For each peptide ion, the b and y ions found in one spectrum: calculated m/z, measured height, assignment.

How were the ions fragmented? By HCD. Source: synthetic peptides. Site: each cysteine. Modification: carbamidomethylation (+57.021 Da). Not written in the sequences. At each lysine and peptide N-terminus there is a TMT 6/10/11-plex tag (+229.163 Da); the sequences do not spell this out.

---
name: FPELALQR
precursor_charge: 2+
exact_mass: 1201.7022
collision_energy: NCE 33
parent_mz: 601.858
ions:
  1028.598: 110  # b7
  900.539: 180  # b6
  826.478: 1000  # y7
  787.455: 350  # b5
  729.425: 30  # y6
  716.418: 150  # b4
  603.334: 260  # b3
  600.383: 270  # y5
  487.299: 40  # y4
  474.291: 10  # b2
  416.262: 20  # y3
  413.743: 40  # y7^2
  377.239: 990  # b1
  303.178: 40  # y2
  175.119: 400  # y1

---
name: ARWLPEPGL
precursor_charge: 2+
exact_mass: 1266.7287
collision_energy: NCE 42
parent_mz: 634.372
ions:
  982.567: 100  # b6
  967.536: 10  # y8
  853.525: 10  # b5
  756.472: 70  # b4
  643.388: 60  # b3
  625.356: 20  # y6
  568.824: 40  # b8^2
  540.314: 60  # b7^2
  512.271: 20  # y5
  491.787: 270  # b6^2
  457.308: 210  # b2
  427.266: 190  # b5^2
  378.740: 170  # b4^2
  301.207: 70  # b1
  286.176: 1000  # y3
  189.123: 160  # y2
  132.102: 40  # y1

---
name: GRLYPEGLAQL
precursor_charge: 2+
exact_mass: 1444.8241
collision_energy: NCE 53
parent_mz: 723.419
ions:
  1002.557: 185  # b7
  945.536: 259  # b6
  719.440: 148  # b4
  556.377: 185  # b3
  501.782: 407  # b7^2
  473.271: 592  # b6^2
  443.293: 1000  # b2
  408.750: 259  # b5^2
  287.192: 555  # b1
  260.160: 37  # y2
  132.102: 778  # y1

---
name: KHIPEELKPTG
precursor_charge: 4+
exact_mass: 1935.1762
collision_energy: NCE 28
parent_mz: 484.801
ions:
  653.400: 20  # b7^2
  631.398: 20  # y4
  596.858: 60  # b6^2
  555.022: 1000  # b8^3
  532.337: 20  # b5^2
  419.289: 190  # b3^2
  398.241: 30  # b6^3
  362.747: 40  # b2^2
  355.227: 10  # b5^3
  274.140: 250  # y3
  177.087: 20  # y2

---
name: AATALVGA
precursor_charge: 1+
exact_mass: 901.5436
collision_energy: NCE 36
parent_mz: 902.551
ions:
  813.503: 130  # b7
  756.482: 590  # b6
  657.413: 1000  # b5
  544.329: 690  # b4
  473.292: 290  # b3
  372.244: 190  # b2
  301.207: 160  # b1

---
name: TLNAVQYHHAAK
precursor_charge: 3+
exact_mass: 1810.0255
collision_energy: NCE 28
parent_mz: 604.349
ions:
  1156.631: 220  # b8
  1019.572: 450  # b7
  856.509: 330  # b6
  792.468: 160  # y5
  728.450: 230  # b5
  718.386: 90  # b11^2
  682.867: 380  # b10^2
  655.409: 740  # y4
  647.349: 500  # b9^2
  629.382: 130  # b4
  578.819: 480  # b8^2
  542.298: 100  # y7^2
  518.350: 1000  # y3
  478.269: 80  # y6^2
  447.313: 470  # y2
  396.738: 340  # y5^2
  376.276: 200  # y1
  328.208: 610  # y4^2

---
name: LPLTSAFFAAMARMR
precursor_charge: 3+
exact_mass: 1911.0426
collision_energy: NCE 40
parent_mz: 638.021
ions:
  1171.586: 40  # y10
  1100.549: 80  # y9
  959.576: 220  # b7
  953.481: 110  # y8
  869.473: 50  # b14^2
  812.508: 520  # b6
  806.412: 250  # y7
  785.405: 840  # y14^2
  741.471: 320  # b5
  736.879: 100  # y13^2
  735.375: 130  # y6
  680.337: 120  # y12^2
  664.338: 110  # y5
  654.439: 190  # b4
  629.813: 100  # y11^2
  586.297: 60  # y10^2
  553.391: 290  # b3
  550.778: 80  # y9^2
  533.298: 90  # y4
  477.244: 100  # y8^2
  440.307: 60  # b2
  403.710: 80  # y7^2
  368.191: 50  # y6^2
  343.254: 1000  # b1
  306.159: 90  # y2
  267.152: 130  # y4^2
  175.119: 440  # y1

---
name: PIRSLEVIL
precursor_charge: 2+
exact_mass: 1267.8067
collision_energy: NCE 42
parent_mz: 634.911
ions:
  1024.635: 100  # b7
  925.567: 380  # b6
  829.514: 10  # y7
  796.524: 30  # b5
  596.408: 20  # b3
  569.363: 70  # b8^2
  512.821: 240  # b7^2
  463.287: 1000  # b6^2
  440.307: 50  # b2
  398.766: 60  # b5^2
  344.254: 10  # y3
  342.224: 50  # b4^2
  245.186: 90  # y2
  132.102: 50  # y1